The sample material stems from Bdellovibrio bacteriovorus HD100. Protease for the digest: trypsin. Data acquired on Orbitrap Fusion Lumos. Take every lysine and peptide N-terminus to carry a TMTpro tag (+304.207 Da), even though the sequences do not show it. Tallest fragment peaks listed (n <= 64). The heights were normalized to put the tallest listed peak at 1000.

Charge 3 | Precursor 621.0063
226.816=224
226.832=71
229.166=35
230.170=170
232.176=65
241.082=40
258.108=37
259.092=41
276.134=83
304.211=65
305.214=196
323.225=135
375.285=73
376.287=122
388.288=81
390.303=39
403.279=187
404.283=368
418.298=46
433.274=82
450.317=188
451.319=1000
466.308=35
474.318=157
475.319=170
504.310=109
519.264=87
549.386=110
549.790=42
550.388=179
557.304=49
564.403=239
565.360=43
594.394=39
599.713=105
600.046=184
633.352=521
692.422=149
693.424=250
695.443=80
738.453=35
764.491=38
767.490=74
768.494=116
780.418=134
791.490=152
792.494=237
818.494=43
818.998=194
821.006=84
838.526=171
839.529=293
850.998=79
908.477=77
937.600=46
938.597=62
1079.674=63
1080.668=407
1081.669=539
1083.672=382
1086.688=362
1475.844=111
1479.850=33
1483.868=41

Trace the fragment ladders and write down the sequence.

From precursor m/z 621.0063 and charge 3+, the neutral mass comes to 1859.997 Da.

y-ion ladder, read starting at the C-terminus, from H2O plus a proton (19.018):
y1 451.319: +432.301 = K(+304.21)
y2 564.403: +113.084 = L/I
y3 695.443: +131.040 = M
Gap from the last y ion to MH+: 1165.56 = a stretch of undetermined residues

b series read N-terminus first; origin at a proton (1.007):
b1 433.274: +432.267 = Q with the terminal +304.21
b2 504.310: +71.036 = A
b3 633.352: +129.042 = E
b4 780.418: +147.066 = F
b5 908.477: +128.059 = Q

The complement of y 695.443 lies 258.09 from b 908.477: tentatively E + E

Together the steps give QAEFQ[gap 258.09]MLK, with each open stretch written as its mass. L is written for L/I.

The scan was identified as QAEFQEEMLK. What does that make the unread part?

258.09 Da is EE, whose residues add up to 258.085.
The whole peptide comes to 1859.995 Da, against 1859.997 measured.

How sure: very strong
Fragment ions: y1 at 451.319, y2 at 564.403, y3 at 695.443, b1 at 433.274, b2 at 504.310, b3 at 633.352, b4 at 780.418, b5 at 908.477, whole tag at 305.214